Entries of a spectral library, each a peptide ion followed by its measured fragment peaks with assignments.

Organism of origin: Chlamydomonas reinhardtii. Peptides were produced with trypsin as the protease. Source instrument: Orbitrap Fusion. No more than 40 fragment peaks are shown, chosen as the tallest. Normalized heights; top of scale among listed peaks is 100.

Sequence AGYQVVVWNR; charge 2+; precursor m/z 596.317
picco 84.045: 9.7 (immonium Q-NH3); picco 84.081: 19.8; picco 86.097: 83.1; picco 87.056: 9.9 (immonium N); picco 97.065: 10.0; picco 101.071: 8.9 (a2); picco 115.087: 12.2; picco 120.081: 7.0; picco 129.102: 11.7; picco 136.075: 100.0 (immonium Y);
picco 136.085: 8.6; picco 143.081: 24.6; picco 157.097: 11.3; picco 158.092: 6.7 (y1-NH3); picco 175.119: 22.7 (y1); picco 199.180: 10.6; picco 214.117: 9.9; picco 289.163: 7.2 (y2); picco 292.129: 29.8 (b3); picco 299.058: 7.1;
picco 309.156: 6.6; picco 475.241: 22.6 (y3); picco 574.311: 40.0 (y4); picco 666.375: 9.7; picco 673.377: 76.2 (y5); picco 772.443: 56.9 (y6); picco 883.475: 12.0 (y7-NH3); picco 900.502: 21.9 (y7); picco 964.455: 11.2
Probability: 0.99

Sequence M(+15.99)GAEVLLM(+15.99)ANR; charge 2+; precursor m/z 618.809
picco 86.097: 60.8 (immonium L/I); picco 120.081: 19.4; picco 129.102: 78.1; picco 141.065: 16.1 (b2-CH4SO); picco 147.112: 29.0; picco 175.118: 18.8 (y1); picco 205.064: 100.0 (b2); picco 235.858: 16.0; picco 276.099: 57.1 (b3); picco 313.163: 18.9;
picco 507.236: 17.7 (y4); picco 556.313: 19.7 (y5-CH4SO); picco 629.301: 18.8; picco 669.407: 32.8; picco 733.396: 52.4 (y6); picco 832.459: 27.5 (y7); picco 961.500: 27.4 (y8)
Probability: 0.99

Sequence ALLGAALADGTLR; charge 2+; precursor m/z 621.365
picco 86.097: 100.0 (immonium L/I); picco 97.065: 13.8; picco 99.044: 7.6; picco 101.059: 7.0; picco 101.071: 27.0; picco 117.066: 14.1; picco 119.081: 7.1; picco 120.081: 14.2; picco 123.081: 7.2; picco 140.082: 8.7;
picco 157.133: 74.8 (a2); picco 159.092: 7.7; picco 166.024: 6.7; picco 169.086: 9.7; picco 171.113: 8.9 (internal LG); picco 175.119: 8.9 (y1); picco 185.128: 70.1 (b2); picco 211.144: 9.4; picco 242.149: 11.2 (internal LGA); picco 285.193: 9.3;
picco 313.187: 31.4 (internal LGAA); picco 381.179: 7.3; picco 381.247: 9.9; picco 384.226: 9.6; picco 398.278: 7.1; picco 446.273: 81.6 (y4); picco 447.270: 7.5; picco 561.295: 14.5 (y5); picco 632.334: 49.1 (y6); picco 682.270: 7.4;
picco 745.418: 57.1 (y7); picco 816.449: 61.1 (y8); picco 887.485: 14.4 (y9); picco 944.511: 93.8 (y10); picco 1057.588: 34.4 (y11)
Probability: 0.99